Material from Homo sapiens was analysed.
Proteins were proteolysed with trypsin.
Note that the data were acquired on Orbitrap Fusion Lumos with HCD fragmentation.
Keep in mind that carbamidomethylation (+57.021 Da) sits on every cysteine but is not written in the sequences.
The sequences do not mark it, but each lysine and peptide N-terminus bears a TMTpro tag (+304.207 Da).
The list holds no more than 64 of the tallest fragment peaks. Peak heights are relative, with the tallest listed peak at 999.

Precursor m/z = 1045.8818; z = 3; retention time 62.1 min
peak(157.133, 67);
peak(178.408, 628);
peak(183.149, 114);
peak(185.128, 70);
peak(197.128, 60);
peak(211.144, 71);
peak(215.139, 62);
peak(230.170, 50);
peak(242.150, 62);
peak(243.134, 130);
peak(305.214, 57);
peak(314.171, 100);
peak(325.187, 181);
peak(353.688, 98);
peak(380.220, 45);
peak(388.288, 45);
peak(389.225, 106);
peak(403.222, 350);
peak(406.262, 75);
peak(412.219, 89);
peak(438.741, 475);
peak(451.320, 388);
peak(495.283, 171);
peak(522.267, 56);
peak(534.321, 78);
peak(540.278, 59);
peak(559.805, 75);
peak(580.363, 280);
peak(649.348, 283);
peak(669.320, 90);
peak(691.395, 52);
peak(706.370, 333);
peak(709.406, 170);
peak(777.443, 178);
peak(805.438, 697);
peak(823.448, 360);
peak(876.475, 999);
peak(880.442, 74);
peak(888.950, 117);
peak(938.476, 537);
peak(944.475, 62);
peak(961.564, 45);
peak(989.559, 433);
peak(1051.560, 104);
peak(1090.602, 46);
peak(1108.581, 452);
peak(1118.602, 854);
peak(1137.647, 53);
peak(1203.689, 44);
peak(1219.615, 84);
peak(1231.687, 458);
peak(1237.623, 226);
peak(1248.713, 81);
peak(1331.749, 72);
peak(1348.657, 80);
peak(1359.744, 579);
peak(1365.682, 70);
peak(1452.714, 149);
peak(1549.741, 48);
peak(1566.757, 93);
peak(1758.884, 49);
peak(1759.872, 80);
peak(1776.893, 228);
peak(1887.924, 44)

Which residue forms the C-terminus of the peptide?
Lysine, i.e. K.

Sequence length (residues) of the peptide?
It has 23 residues.

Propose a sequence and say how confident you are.
TQDGVALEIQPLNSQEGIDNEEK
Confidence in the match: high, 99%

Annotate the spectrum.
y1	451.320
y2	580.363
y3	709.406
y4	823.448
y5	938.476
y6	1051.560
y7	1108.581
y8	1237.623
y9	1365.682
y10	1452.714
y11	1566.757
y13	1776.893
y13^2	888.950
b1	406.262
b2	534.321
b3	649.348
b4	706.370
b5	805.438
b6	876.475
b7	989.559
b8	1118.602
b9	1231.687
b10	1359.744
y3-18	691.395
y4-18^2	403.222
y8-18	1219.615
y9-17	1348.657
y11-17	1549.741
y13-18	1758.884
y13-17	1759.872
y13-17^2	880.442
y14-17	1887.924
y14-17^2	944.475
a5	777.443
a7	961.564
a8	1090.602
a9	1203.689
a10	1331.749
internal-AL-28	157.133
internal-PL-28	183.149
internal-AL	185.128
internal-PL	211.144
internal-LE-28	215.139
internal-IQ	242.150
internal-LE	243.134
internal-ALE	314.171
internal-PLN	325.187
internal-PLNS	412.219
internal-PLNSQ	540.278
internal-PLNSQE	669.320
intact tag	305.214